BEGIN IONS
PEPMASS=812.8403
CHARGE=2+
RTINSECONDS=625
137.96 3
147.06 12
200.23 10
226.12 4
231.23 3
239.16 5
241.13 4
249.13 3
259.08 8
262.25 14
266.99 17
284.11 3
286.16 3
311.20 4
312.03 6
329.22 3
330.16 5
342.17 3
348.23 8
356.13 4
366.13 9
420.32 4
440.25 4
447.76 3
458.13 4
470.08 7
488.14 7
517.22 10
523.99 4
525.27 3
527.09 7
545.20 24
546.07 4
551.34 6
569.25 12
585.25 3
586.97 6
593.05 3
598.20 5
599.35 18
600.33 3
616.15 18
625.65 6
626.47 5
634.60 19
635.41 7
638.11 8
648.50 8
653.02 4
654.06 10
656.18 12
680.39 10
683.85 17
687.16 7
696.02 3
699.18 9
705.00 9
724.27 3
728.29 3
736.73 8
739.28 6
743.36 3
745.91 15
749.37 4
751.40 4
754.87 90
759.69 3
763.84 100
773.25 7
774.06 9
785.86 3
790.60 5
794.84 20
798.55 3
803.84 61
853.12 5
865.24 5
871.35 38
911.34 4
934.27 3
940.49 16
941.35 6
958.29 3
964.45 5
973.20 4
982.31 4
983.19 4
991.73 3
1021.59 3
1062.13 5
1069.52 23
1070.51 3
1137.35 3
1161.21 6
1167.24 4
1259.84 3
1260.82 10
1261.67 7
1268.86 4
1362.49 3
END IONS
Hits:
* EEAKES(ph)PSAAGPEDK [probable]
PTMs: phosphorylation on S6 | Elemental formula: C63H102N17O31P | Error: -0.3 ppm | Share of listed intensity explained: 49% | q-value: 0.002 | Species: Homo sapiens | Observed mass: 1623.666 Da | Residues whose order the peaks leave open: E5-S6, P12-E13
Peak labels:
763.84: precursor-H3PO4^2
803.84: precursor-H2O^2
871.35: y9
545.20: y5
1069.52: y11-H3PO4
599.35: y12-H3PO4^2 or y6-NH3
616.15: y6
683.85: y13^2
940.49: y10-H3PO4
262.25: y2
656.18: b6-H3PO4
569.25: b5-H2O or b11^2
147.06: y1
774.06: y8
699.18: y14-H3PO4^2
648.50: y12^2
259.08: b2
488.14: y4
687.16: y7
941.35: y10-H3PO4+i
312.03: b3-H2O
598.20: y6-H2O
330.16: b3
546.07: y5+i
241.13: b2-H2O
440.25: b4-H2O
911.34: b9-H3PO4
458.13: b4
982.31: b10-H3PO4
1137.35: b11
1070.51: y11-H3PO4+i

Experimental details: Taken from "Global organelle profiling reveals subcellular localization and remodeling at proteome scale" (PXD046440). Organisms in this study: Homo sapiens and Human coronavirus OC43. Sample conditions: strain: HEK293; material: cells. Protein cleavage by trypsin. Mass spectrometer Orbitrap Fusion Lumos, fragmentation HCD. Fragment m/z values are accurate only to about 0.5.